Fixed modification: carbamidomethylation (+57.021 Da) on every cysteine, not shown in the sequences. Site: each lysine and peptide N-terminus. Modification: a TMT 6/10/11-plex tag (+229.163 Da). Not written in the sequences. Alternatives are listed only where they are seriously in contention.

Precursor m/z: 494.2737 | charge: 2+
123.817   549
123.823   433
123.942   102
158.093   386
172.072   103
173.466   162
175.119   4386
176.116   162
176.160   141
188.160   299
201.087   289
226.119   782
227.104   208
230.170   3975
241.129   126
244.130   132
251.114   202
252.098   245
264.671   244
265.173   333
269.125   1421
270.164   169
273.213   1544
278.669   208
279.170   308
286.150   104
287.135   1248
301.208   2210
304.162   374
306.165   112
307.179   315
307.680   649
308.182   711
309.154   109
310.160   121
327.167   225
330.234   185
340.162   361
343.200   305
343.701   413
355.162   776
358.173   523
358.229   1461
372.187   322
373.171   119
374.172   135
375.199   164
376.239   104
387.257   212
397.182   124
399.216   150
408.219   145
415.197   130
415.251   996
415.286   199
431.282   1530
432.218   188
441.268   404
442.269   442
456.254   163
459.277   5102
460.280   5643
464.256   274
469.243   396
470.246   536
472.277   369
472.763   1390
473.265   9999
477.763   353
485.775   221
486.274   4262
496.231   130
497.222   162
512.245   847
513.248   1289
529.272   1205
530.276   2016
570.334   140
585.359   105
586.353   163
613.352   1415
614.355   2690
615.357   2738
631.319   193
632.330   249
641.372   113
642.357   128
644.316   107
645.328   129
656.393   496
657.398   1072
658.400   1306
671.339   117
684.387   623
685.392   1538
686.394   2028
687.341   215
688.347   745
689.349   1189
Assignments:
158.093,y1-NH3
175.119,y1
226.119,internal-PGA
230.170,tag ion
273.213,a1
286.150,y2-H2O
287.135,y2-NH3
301.208,b1
304.162,y2
327.167,internal-TPGA
330.234,a2
355.162,internal-PGAE
358.173,y3-NH3
358.229,b2
375.199,y3
415.197,y4-NH3
431.282,a3
432.218,y4
441.268,b3-H2O
459.277,b3
512.245,y5-NH3
529.272,y5
585.359,a5
613.352,b5
656.393,a6
684.387,b6
687.341,y7
Sequence: AGTPGAER (secure)
PTMs: only the fixed ones
Precursor error: -2.0 ppm
Explained intensity: 36%
Bonds covered: 7 of 7
Protein's organism: Chaetomium thermophilum
Measured neutral mass: 986.533 Da

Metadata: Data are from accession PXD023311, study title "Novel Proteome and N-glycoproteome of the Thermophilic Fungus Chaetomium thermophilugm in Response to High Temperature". The specimen is from Thermochaetoides thermophila. Sample conditions: strain: CGMCC 3.17990; material: mycelium; medium: CCM medium; time: 3 days growth; temperature: 30, 50 and 55 °C mixed in one TMT set; fraction: 7. Digestion: trypsin. The peptide ions were fragmented by HCD; the mass spectrometer was Q Exactive Plus.